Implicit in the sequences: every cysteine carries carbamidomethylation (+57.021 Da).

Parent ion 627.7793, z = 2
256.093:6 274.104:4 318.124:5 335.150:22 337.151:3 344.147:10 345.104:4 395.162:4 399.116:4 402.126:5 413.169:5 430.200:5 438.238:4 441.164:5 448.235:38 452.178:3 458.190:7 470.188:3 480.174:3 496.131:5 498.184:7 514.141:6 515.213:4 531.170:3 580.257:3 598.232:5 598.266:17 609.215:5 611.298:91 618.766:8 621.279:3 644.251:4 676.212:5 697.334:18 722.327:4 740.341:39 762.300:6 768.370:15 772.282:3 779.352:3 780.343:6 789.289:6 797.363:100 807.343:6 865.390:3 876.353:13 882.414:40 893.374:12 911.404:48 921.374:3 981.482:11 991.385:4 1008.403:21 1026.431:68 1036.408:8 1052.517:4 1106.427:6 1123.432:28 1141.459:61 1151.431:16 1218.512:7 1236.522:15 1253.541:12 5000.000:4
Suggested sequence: IDDNGEYICR - tentative / LDDNGEYICR - tentative
The I/L forms fit the peaks equally well.
Measured neutral mass: 1253.544 Da
Ion assignments (first sequence):
256.093 6 n/a
274.104 4 n/a
318.124 5 y2-17
335.150 22 y2
337.151 3 n/a
344.147 10 b3
345.104 4 internal-DDN
395.162 4 n/a
399.116 4 n/a
402.126 5 internal-DDNG
413.169 5 n/a
430.200 5 n/a
438.238 4 n/a
441.164 5 b4-17
448.235 38 y3
452.178 3 n/a
458.190 7 b4
470.188 3 n/a
480.174 3 n/a
496.131 5 n/a
498.184 7 b5-17
514.141 6 n/a
515.213 4 b5
531.170 3 n/a
580.257 3 n/a
598.232 5 n/a
598.266 17 n/a
609.215 5 n/a
611.298 91 y4
618.766 8 parent-18(2+)
621.279 3 n/a
644.251 4 b6
676.212 5 n/a
697.334 18 n/a
722.327 4 y5-18
740.341 39 y5
762.300 6 n/a
768.370 15 n/a
772.282 3 n/a
779.352 3 y6-18
780.343 6 y6-17
789.289 6 n/a
797.363 100 y6
807.343 6 n/a
865.390 3 n/a
876.353 13 n/a
882.414 40 n/a
893.374 12 n/a
911.404 48 y7
921.374 3 n/a
981.482 11 n/a
991.385 4 n/a
1008.403 21 n/a
1026.431 68 y8
1036.408 8 n/a
1052.517 4 n/a
1106.427 6 n/a
1123.432 28 n/a
1141.459 61 y9
1151.431 16 n/a
1218.512 7 n/a
1236.522 15 n/a
1253.541 12 n/a
5000.000 4 n/a

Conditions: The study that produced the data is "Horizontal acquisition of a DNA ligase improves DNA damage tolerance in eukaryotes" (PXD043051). Organism of origin: Adineta vaga. Experimental condition: material: whole animal soluble protein extract. Cleavage enzyme: trypsin. Mass spectrometer: timsTOF Pro.